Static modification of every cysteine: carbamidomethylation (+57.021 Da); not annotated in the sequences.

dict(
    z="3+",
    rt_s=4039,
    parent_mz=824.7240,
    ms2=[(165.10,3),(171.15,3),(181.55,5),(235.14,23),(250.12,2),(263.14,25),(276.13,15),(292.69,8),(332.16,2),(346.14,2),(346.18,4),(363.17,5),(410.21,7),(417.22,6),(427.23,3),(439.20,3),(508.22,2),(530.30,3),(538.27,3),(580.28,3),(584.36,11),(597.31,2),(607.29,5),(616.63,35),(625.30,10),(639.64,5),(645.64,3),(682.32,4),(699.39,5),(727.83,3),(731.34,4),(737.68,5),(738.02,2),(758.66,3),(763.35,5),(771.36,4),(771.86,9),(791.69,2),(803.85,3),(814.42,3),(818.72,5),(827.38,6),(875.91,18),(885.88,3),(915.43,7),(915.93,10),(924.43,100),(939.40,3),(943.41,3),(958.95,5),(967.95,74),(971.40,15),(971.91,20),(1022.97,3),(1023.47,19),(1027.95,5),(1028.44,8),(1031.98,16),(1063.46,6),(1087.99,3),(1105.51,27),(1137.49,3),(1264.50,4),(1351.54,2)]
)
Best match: VYFQSPPGAAGEGPGGADDDGPVRR, 90%
Modifications: none | Chemical formula: C106H158N32O37 | Mass error: +1.5 ppm | Matched intensity: 69% | Protein's organism: Mus musculus | Measured neutral mass: 2471.150 Da | Order not fixed by the main ion series: V1-Y2, G8-A9, G11-D18, G21-R25
Annotation: y5 = 584.36; y5^2 = 292.69; y6 = 699.39; y7 = 814.42; y15^2 = 727.83; y16^2 = 763.35; y18^2 = 827.38; y19^2 = 875.91; y20^2 = 924.43; y21^2 = 967.95; y22^2 = 1031.98; y23^2 = 1105.51; b2 = 263.14; b3 = 410.21; b4 = 538.27; b5 = 625.30; y20-H2O^2 = 915.43; y20-NH3^2 = 915.93; y21-H2O^2 = 958.95; y22-H2O^2 = 1022.97; y22-NH3^2 = 1023.47; b5-H2O = 607.29; a2 = 235.14; a5 = 597.31; prec-H2O^3 = 818.72; int. FQ = 276.13; int. FQS = 363.17; int. YFQ = 439.20

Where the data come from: Sampled organism(s): Mus musculus. The protease used was trypsin. Fragment spectra were generated by HCD and measured on LTQ Orbitrap Elite.